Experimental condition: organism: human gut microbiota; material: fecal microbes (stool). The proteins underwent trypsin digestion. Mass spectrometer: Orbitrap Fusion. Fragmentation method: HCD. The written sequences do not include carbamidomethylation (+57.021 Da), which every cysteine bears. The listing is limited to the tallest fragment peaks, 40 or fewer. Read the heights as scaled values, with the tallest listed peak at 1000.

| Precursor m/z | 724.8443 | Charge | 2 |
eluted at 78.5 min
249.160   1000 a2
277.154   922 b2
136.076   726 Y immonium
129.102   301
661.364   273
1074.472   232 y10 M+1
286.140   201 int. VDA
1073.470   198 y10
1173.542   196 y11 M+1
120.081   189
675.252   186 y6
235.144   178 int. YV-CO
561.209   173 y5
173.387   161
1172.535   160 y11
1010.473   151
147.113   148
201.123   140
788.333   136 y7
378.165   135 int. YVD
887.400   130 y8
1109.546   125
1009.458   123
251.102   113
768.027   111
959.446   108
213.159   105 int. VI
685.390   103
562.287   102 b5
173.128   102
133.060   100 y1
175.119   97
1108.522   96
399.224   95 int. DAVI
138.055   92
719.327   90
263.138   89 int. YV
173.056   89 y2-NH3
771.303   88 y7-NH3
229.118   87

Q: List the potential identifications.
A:
1. IYVDAVINHM[Oxidation]SGN, strong

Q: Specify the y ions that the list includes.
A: y1, y5, y6, y7, y8, y10 and y11.